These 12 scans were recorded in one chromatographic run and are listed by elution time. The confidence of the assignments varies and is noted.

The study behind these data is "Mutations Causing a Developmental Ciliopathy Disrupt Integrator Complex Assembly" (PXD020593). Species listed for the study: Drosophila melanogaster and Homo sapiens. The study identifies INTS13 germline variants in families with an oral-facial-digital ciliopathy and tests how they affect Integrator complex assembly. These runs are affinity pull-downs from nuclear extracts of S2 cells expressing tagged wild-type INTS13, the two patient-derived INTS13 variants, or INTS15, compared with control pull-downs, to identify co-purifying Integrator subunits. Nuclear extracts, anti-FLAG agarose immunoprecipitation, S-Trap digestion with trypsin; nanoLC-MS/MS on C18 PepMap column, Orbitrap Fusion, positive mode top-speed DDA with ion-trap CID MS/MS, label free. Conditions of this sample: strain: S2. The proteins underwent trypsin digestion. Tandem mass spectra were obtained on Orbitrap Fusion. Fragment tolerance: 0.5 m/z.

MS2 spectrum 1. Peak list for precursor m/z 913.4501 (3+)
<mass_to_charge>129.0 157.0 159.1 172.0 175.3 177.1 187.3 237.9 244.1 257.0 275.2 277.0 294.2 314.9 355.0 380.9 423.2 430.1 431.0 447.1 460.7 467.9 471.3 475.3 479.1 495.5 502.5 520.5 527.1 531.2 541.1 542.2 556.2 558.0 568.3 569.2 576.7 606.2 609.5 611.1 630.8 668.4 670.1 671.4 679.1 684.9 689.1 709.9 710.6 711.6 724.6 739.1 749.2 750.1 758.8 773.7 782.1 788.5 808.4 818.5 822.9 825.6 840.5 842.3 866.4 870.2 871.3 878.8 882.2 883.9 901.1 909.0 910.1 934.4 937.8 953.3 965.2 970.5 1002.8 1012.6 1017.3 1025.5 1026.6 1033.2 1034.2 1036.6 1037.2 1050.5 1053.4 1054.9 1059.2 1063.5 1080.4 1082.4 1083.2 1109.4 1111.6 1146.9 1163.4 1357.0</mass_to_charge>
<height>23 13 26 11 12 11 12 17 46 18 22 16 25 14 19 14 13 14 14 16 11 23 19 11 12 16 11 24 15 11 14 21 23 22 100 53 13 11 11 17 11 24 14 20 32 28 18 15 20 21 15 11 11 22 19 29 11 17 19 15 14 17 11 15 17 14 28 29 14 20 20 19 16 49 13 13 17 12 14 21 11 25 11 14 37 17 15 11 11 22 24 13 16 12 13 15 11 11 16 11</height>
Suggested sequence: ADQDQLQAQM[Oxidation]QQQQQQQQPPVKK selected as M+1, firm
Explained intensity: 18%
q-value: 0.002
Residues the ladder does not order: A1-Q3, Q7-A8, Q9-Q14, P20-V21
Peak labels: 275.2 = y2, 314.9 = b3, 430.1 = b4, 471.3 = y4, 541.1 = b5-NH3 or y9(2+), 558.0 = b5, 568.3 = y5, 671.4 = b6, 870.2 = b8 or y14(2+), 934.4 = y15(2+), 1034.2 = y17(2+), 1080.4 = y9

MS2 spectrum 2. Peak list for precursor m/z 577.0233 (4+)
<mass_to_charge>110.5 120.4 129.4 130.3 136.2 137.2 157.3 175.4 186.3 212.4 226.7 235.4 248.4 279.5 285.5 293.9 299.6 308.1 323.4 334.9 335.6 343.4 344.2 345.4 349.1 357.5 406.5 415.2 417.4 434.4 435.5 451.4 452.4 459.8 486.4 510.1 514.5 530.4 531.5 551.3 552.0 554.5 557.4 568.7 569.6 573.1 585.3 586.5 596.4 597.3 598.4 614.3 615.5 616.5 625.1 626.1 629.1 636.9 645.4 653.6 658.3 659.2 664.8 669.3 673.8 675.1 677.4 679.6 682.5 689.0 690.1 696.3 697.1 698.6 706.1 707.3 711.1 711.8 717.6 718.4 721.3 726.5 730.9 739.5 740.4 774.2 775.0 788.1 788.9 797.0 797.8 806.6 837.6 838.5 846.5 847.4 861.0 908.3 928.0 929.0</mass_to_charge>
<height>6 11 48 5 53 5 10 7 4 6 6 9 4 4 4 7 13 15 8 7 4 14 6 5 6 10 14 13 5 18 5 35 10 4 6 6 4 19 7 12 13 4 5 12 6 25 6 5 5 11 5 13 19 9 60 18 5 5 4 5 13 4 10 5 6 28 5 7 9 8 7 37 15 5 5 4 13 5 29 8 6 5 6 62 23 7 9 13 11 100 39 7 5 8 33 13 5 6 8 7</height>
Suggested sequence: KANHYVN[Deamidated]GGDFGNREDQINR, good
Explained intensity: 40%
Residues the ladder does not order: K1-H4, G12-E15, Q17-R20
Peak labels: 120.4 = immonium F, 136.2 = immonium Y, 157.3 = y1-H2O, 323.4 = y5(2+), 357.5 = b6(2+), 451.4 = b4, 452.4 = b4 iso1, 530.4 = y4, 531.5 = y4 iso1, 551.3 = y9(2+), 596.4 = b5-H2O, 597.3 = b5-NH3, 598.4 = b5-NH3 iso1, 614.3 = b5, 625.1 = y10(2+), 645.4 = y5, 682.5 = y11(2+), 711.1 = y12(2+), 739.5 = y13(2+), 788.1 = y14-H2O(2+), 797.0 = y14(2+), 846.5 = y15(2+)

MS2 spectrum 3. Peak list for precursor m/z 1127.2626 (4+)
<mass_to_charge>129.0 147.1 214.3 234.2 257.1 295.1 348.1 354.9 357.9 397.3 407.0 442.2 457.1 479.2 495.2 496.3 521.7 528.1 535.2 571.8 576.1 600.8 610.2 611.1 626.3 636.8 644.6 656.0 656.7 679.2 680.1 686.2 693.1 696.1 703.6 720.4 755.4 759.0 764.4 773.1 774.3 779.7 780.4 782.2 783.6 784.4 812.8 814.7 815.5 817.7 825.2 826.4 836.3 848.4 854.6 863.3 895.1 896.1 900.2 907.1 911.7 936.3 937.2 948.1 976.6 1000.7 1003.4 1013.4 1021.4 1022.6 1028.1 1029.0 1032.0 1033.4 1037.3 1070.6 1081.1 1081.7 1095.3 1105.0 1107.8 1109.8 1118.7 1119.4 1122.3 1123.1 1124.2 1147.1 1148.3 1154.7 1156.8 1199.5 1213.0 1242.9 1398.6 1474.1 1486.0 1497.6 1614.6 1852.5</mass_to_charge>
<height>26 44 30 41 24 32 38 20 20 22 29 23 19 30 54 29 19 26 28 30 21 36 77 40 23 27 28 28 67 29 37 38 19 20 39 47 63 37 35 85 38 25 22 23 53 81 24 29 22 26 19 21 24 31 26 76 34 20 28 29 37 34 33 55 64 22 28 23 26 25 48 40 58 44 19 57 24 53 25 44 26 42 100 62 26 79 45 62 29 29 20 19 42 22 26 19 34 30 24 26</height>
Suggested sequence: SPQEPQHHQLQQ[Deamidated]QQQQQQQHNQQQQQQNTYYDFNSK, speculative; SPQEPQHHQ[Deamidated]LQQQQQQQQQHNQQQQQQNTYYDFNSK, speculative; SPQEPQ[Deamidated]HHQLQQQQQQQQQHNQQQQQQNTYYDFNSK, speculative; SPQEPQHHQLQ[Deamidated]QQQQQQQQHNQQQQQQNTYYDFNSK, speculative
Peak labels, taking the likeliest candidate: 129.0 = y1-H2O, 147.1 = y1, 234.2 = y2, 295.1 = b3-H2O, 348.1 = y3, 442.2 = b4, 495.2 = y4, 535.2 = b9(2+), 610.2 = y5, 611.1 = y5 iso1, 656.0 = b11(2+), 720.4 = b12(2+), 773.1 = y6, 774.3 = y6 iso1, 779.7 = b19(3+), 784.4 = b13(2+), 825.2 = b20(3+), 848.4 = b14(2+), 863.3 = b21(3+), 895.1 = y21(3+), 936.3 = y7, 976.6 = b16(2+), 1037.3 = y8, 1105.0 = b18(2+), 1119.4 = b27(3+), 1398.6 = y33(3+), 1486.0 = b24(2+), 1614.6 = b26(2+)

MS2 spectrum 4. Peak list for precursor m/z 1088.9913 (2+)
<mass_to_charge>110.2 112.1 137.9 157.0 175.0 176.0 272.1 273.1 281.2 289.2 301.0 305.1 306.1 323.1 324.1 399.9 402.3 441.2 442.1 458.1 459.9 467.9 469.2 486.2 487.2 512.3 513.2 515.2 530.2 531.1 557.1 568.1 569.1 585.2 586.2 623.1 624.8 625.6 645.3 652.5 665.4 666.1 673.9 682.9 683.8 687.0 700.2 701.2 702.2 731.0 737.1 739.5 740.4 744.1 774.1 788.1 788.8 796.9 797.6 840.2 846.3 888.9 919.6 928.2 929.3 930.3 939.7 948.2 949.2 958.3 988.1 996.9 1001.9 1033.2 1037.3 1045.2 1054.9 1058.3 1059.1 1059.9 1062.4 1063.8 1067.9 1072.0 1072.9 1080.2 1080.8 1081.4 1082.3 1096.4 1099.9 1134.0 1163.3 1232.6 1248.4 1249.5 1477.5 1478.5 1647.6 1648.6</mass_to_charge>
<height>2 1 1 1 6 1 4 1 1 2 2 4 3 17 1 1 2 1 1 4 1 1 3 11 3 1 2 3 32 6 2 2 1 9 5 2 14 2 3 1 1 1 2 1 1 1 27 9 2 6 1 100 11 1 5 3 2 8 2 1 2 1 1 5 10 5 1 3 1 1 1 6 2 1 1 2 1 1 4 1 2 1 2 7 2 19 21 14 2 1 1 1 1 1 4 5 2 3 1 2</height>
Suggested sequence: ANHYVN[Deamidated]GGDFGNREDQINR, firm
Explained intensity: 66%
Residues the ladder does not order: A1-H3, G7-D9, F10-E14, Q16-I17
Peak labels: 175.0 = y1, 272.1 = y2-NH3, 289.2 = y2, 305.1 = b3-H2O, 323.1 = b3, 458.1 = a4, 469.2 = b4-NH3, 486.2 = b4, 487.2 = b4 iso1, 530.2 = y4, 531.1 = y4 iso1, 557.1 = a5, 585.2 = b5, 586.2 = b5 iso1, 624.8 = y10(2+), 645.3 = y5, 700.2 = b6, 701.2 = b6 iso1, 739.5 = y13(2+), 796.9 = y14(2+), 929.3 = b9, 1001.9 = b18(2+), 1080.2 = precursor-H2O(2+), 1080.8 = precursor-NH3(2+), 1248.4 = y10

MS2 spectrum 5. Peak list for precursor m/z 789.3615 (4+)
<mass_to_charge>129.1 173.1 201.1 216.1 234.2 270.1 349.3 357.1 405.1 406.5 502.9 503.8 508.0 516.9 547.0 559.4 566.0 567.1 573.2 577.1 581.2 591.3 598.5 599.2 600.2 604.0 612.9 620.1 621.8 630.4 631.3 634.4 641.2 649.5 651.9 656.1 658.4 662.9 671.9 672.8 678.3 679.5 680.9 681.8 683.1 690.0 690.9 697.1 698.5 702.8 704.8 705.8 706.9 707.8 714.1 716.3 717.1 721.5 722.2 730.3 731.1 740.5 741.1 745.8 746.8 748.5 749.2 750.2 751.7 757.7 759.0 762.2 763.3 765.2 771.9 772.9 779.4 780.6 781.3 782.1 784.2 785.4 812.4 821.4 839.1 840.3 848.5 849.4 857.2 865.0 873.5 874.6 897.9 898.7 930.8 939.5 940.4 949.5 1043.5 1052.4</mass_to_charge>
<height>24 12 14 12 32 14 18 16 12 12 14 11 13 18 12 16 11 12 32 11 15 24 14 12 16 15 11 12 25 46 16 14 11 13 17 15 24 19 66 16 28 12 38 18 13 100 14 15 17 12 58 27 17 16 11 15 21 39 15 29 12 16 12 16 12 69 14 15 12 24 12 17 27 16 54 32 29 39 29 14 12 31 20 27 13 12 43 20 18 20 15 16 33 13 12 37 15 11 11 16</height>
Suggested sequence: NNHHGHN[Deamidated]GYLNTVTVSPDGSLC[Carbamidomethyl]TSGGKDSK, fair; N[Deamidated]NHHGHNGYLNTVTVSPDGSLC[Carbamidomethyl]TSGGKDSK, speculative; NN[Deamidated]HHGHNGYLNTVTVSPDGSLC[Carbamidomethyl]TSGGKDSK, speculative
Peak labels, taking the likeliest candidate: 201.1 = a2, 234.2 = y2, 516.9 = b9(2+), 573.2 = b10(2+), 591.3 = y6, 630.4 = b11(2+), 678.3 = y7, 680.9 = b12(2+), 704.8 = y14(2+), 748.5 = y15(2+), 779.4 = y8, 812.4 = b7, 848.5 = y17(2+), 897.9 = y18(2+), 939.5 = y9, 940.4 = y9 iso1, 1052.4 = y10 or b20(2+)

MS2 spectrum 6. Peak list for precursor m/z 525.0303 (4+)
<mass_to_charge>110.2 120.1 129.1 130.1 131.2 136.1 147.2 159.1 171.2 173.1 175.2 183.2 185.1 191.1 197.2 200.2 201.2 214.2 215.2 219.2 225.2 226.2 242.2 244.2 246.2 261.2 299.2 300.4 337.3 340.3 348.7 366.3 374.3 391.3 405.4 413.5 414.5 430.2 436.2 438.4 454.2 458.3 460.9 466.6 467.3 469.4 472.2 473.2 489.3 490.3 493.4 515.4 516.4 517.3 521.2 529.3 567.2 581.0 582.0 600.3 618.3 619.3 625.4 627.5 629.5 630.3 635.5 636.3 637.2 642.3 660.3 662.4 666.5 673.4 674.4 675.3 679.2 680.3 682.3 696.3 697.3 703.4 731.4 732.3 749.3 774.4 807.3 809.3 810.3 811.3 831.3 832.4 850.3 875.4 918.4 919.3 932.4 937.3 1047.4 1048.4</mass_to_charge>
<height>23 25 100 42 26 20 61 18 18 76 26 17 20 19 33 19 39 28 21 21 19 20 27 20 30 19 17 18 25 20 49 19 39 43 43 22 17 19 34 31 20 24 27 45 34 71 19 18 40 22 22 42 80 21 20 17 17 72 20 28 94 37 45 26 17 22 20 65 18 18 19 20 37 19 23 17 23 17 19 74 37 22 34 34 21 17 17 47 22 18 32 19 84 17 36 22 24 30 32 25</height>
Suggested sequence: KAHVMEIQLN[Deamidated]GGSIEDKVK, good
Explained intensity: 36%
Residues the ladder does not order: K1-A2, G12-S13
Peak labels: 147.2 = y1, 200.2 = b2, 246.2 = y2, 337.3 = b3, 348.7 = b6(2+), 366.3 = y6(2+), 374.3 = y3, 405.4 = b7(2+), 436.2 = b4, 438.4 = y8(2+), 466.6 = y9(2+), 469.4 = b8(2+), 472.2 = y4-NH3, 489.3 = y4, 567.2 = b5, 581.0 = y11(2+), 600.3 = y5-H2O, 618.3 = y5, 619.3 = y5 iso1, 696.3 = b6, 697.3 = b6 iso1, 731.4 = y6, 809.3 = b7, 810.3 = b7 iso1, 831.3 = y15(2+), 875.4 = y8, 932.4 = y9, 1047.4 = y10, 1048.4 = y10 iso1

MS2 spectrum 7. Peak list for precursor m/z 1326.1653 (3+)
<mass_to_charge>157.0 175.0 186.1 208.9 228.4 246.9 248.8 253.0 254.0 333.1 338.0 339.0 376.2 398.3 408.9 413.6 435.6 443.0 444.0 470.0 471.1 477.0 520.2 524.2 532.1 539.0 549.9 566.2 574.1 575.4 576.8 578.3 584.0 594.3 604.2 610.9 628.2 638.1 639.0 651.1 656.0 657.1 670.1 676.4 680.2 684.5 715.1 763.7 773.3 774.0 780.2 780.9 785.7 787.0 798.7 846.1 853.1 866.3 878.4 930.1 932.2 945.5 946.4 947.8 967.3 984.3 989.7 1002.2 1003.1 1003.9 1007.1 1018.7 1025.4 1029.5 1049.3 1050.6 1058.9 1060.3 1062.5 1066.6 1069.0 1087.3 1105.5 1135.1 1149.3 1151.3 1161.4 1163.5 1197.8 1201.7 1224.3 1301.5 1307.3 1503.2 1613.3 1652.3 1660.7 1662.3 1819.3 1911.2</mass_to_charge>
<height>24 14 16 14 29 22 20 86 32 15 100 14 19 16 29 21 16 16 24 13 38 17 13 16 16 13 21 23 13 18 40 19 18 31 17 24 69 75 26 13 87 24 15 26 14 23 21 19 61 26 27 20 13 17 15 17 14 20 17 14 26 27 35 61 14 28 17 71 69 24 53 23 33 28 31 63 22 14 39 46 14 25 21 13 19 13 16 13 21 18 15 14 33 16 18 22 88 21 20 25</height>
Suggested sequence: HDGC[Carbamidomethyl]SVPISNTLC[Carbamidomethyl]YC[Carbamidomethyl]DEFC[Carbamidomethyl]DRDDSSDC[Carbamidomethyl]C[Carbamidomethyl]PDYR selected as M+1, good
Explained intensity: 29%
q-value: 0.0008
Residues the ladder does not order: H1-D2, G3-C4, S5-V6, P7-I8, N10-E17, F18-D20, R21-D26, P29-D30
Peak labels: 157.0 = y1-H2O, 175.0 = y1, 253.0 = b2, 338.0 = y2, 435.6 = y6(2+), 470.0 = b4, 477.0 = b9(2+), 532.1 = y4-H2O, 539.0 = b5-H2O, 549.9 = y4, 638.1 = b6-H2O or y10(2+), 656.0 = b6, 657.1 = b6 iso1, 773.3 = y12(2+), 853.1 = y6-NH3, 866.3 = b8, 984.3 = y15(2+), 1049.3 = y16(2+) or b10-H2O, 1149.3 = b19-H2O(2+), 1151.3 = b11-NH3, 1660.7 = y26(2+) or y13

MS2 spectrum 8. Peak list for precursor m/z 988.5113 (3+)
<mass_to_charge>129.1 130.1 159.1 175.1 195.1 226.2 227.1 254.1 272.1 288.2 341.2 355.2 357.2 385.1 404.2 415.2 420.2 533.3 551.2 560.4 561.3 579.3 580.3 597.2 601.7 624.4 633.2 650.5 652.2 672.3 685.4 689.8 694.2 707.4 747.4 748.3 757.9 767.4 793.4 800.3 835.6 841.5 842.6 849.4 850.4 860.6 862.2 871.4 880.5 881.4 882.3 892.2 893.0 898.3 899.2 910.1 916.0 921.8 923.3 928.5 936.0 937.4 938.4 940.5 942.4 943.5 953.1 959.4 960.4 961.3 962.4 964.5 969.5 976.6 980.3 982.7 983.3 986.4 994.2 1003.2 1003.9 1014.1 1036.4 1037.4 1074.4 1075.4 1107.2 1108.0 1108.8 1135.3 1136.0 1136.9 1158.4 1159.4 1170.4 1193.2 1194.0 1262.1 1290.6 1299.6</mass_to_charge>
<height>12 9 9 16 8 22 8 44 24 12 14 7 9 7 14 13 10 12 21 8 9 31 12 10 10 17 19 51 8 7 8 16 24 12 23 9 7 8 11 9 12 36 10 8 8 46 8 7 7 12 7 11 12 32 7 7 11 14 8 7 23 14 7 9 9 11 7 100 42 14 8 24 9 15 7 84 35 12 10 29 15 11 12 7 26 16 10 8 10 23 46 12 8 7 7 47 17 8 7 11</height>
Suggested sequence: GTLIGHN[Deamidated]GWVTQIATNPKDPDTIISASR, firm
Explained intensity: 59%
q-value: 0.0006
Residues the ladder does not order: G1-L3, T11-Q12, P20-D21, T22-I23, S25-S27
Peak labels: 175.1 = y1, 254.1 = b3-H2O, 272.1 = b3, 357.2 = a4, 385.1 = b4, 420.2 = y4, 533.3 = y5, 551.2 = a6, 561.3 = b6-H2O, 579.3 = b6, 580.3 = b6 iso1, 633.2 = b12(2+), 650.5 = y12(2+), 689.8 = b13(2+), 694.2 = b7, 707.4 = y13(2+), 747.4 = y7, 748.3 = y7 iso1, 757.9 = y14(2+), 793.4 = y15(2+), 850.4 = y16(2+), 860.6 = y24(3+), 881.4 = b17(2+), 898.3 = y25(3+), 937.4 = b9, 938.4 = b9 iso1, 942.4 = y9-NH3, 959.4 = y9, 960.4 = y9 iso1, 964.5 = y18(2+), 982.7 = precursor-H2O(3+), 1003.2 = b19(2+), 1014.1 = y19(2+), 1036.4 = b10, 1037.4 = b10 iso1, 1074.4 = y10, 1075.4 = y10 iso1, 1107.2 = y20(2+), 1136.0 = y21(2+), 1193.2 = y22(2+), 1262.1 = y23(2+), 1299.6 = y12

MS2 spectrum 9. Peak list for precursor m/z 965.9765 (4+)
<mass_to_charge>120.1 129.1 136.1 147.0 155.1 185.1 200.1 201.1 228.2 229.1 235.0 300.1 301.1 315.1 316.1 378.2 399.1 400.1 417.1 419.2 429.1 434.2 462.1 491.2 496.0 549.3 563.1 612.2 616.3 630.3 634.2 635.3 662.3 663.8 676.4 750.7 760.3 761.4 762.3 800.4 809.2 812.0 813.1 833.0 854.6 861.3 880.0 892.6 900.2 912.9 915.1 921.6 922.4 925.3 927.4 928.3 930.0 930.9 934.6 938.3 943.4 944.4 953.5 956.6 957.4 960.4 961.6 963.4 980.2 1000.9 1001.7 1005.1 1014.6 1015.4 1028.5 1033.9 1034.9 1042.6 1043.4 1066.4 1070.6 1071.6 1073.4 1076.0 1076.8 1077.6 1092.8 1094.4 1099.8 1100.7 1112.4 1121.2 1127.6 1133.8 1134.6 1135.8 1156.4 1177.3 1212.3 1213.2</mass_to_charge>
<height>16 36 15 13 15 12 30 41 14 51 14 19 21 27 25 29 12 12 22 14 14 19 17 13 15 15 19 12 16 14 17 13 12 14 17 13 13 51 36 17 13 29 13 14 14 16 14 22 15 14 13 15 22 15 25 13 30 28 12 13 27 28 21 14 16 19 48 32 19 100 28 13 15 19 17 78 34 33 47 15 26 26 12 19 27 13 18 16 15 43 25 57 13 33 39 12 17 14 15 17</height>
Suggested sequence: GAADFTAQVIVLNHPGQIAN[Deamidated]GYTPVLDC[Carbamidomethyl]HTAHIAC[Carbamidomethyl]K, fair; GAADFTAQVIVLN[Deamidated]HPGQIANGYTPVLDC[Carbamidomethyl]HTAHIAC[Carbamidomethyl]K, speculative
Peak labels, taking the likeliest candidate: 120.1 = immonium F, 129.1 = b2, 136.1 = immonium Y, 147.0 = y1, 200.1 = b3, 315.1 = b4, 378.2 = y3, 434.2 = a5, 462.1 = b5, 491.2 = y4, 549.3 = y9(2+), 616.3 = b7-H2O, 634.2 = b7, 761.4 = y13(2+), 800.4 = y7, 812.0 = y14(2+), 861.3 = b9, 961.6 = precursor-H2O(4+), 963.4 = y26(3+), 1000.9 = y27(3+) or b20-H2O(2+), 1033.9 = y28(3+)

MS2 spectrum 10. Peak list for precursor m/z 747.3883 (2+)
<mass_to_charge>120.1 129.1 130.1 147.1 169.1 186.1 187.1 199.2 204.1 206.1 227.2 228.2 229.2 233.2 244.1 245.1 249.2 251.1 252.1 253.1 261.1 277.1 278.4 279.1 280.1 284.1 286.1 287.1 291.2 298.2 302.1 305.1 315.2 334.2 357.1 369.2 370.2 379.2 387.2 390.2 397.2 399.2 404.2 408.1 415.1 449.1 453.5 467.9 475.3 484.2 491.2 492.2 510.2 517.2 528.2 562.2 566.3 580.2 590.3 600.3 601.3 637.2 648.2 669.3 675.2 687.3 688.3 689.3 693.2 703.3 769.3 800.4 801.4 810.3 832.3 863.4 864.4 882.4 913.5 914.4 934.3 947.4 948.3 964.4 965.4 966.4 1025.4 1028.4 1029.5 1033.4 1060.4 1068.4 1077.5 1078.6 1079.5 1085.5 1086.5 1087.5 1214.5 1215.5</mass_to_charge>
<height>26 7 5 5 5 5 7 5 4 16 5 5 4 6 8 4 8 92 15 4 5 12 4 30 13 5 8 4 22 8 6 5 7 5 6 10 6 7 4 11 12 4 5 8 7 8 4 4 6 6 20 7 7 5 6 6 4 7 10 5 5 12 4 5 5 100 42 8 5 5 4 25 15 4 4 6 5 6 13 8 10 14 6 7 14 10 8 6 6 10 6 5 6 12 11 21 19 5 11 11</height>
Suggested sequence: MFEGDLLPVTVSGK selected as M+1, firm
Explained intensity: 51%
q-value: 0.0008
Residues the ladder does not order: M1-F2, G4-D5
Peak labels: 120.1 = immonium F, 129.1 = y1-H2O, 147.1 = y1, 186.1 = y2-H2O, 187.1 = y2-NH3, 204.1 = y2, 251.1 = a2, 261.1 = b2-H2O, 279.1 = b2, 291.2 = y3, 390.2 = y4, 408.1 = b3, 491.2 = y5, 492.2 = y5 iso1, 562.2 = b5-H2O, 580.2 = b5, 590.3 = y6, 669.3 = y7-H2O, 675.2 = b6-H2O, 687.3 = y7, 688.3 = y7 iso1, 693.2 = b6, 800.4 = y8, 801.4 = y8 iso1, 913.5 = y9, 914.4 = y9 iso1, 1085.5 = y11 or b10-H2O, 1214.5 = y12, 1215.5 = y12 iso1

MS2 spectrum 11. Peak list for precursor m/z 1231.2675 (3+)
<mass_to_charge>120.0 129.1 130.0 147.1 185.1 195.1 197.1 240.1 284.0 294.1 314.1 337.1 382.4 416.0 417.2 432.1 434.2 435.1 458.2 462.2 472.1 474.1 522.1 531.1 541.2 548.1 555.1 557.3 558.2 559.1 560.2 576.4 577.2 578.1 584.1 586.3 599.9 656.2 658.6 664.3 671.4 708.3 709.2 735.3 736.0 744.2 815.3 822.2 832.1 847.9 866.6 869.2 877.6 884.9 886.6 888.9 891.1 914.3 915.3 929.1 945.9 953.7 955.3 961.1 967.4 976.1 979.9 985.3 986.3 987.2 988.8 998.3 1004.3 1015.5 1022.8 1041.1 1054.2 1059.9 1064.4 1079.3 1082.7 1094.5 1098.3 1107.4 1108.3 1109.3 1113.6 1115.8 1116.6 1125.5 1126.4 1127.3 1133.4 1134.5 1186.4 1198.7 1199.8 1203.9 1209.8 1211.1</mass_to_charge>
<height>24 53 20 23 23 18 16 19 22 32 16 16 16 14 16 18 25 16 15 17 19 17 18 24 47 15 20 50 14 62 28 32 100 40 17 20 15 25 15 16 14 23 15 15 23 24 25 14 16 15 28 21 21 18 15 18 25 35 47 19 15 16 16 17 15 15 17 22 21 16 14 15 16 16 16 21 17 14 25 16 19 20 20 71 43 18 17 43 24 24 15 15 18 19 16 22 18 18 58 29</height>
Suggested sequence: KIGYNPAAVAFVPISGWHGDNM[Oxidation]LEPSTNMPWFK selected as M+1, tentative
Peak labels: 120.0 = immonium F, 129.1 = y1-H2O, 147.1 = y1, 294.1 = y2, 337.1 = b6(2+), 559.1 = y4-H2O or b5-NH3, 576.4 = b5, 577.2 = y4, 578.1 = y4 iso1, 708.3 = y5, 744.2 = b7, 815.3 = b8, 822.2 = y6, 886.6 = b17(2+), 914.3 = b9, 967.4 = b10-H2O, 985.3 = b10, 1041.1 = b20(2+), 1107.4 = y9, 1108.3 = y9 iso1, 1125.5 = y19(2+)

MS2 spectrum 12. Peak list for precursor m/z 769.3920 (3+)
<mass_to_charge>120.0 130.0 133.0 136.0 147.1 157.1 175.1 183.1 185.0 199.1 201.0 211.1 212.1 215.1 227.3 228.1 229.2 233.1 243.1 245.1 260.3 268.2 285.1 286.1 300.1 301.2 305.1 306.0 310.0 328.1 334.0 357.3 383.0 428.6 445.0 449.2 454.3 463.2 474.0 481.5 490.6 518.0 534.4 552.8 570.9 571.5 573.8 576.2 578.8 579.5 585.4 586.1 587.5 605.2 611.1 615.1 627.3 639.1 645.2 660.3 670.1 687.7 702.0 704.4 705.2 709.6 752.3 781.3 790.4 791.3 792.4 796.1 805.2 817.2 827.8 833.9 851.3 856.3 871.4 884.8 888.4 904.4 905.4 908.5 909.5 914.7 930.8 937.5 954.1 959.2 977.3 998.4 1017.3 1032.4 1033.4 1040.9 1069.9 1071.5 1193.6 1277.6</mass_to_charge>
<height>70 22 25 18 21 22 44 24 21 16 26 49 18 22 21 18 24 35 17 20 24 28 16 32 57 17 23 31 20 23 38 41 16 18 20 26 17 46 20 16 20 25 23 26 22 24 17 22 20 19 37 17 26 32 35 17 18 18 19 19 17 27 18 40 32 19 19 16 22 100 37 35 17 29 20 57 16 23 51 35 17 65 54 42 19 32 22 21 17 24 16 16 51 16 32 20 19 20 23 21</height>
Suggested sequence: IN[Deamidated]ALTAAAEAAC[Carbamidomethyl]MILSVDETIK, good
Explained intensity: 27%
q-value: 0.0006
Residues the ladder does not order: I1-N2, L4-A6, C12-M13, D18-T20
Peak labels: 130.0 = y1-NH3, 147.1 = y1, 201.0 = a2, 211.1 = b2-H2O, 229.2 = b2, 243.1 = y2-NH3, 260.3 = y2, 300.1 = b3, 570.9 = b12-H2O(2+), 585.4 = b6, 605.2 = y5, 645.2 = b13(2+), 702.0 = b14(2+), 704.4 = y6, 790.4 = y14(2+), 791.3 = y7, 792.4 = y7 iso1, 851.3 = b17(2+), 856.3 = b9, 904.4 = y8, 998.4 = b11, 1017.3 = y9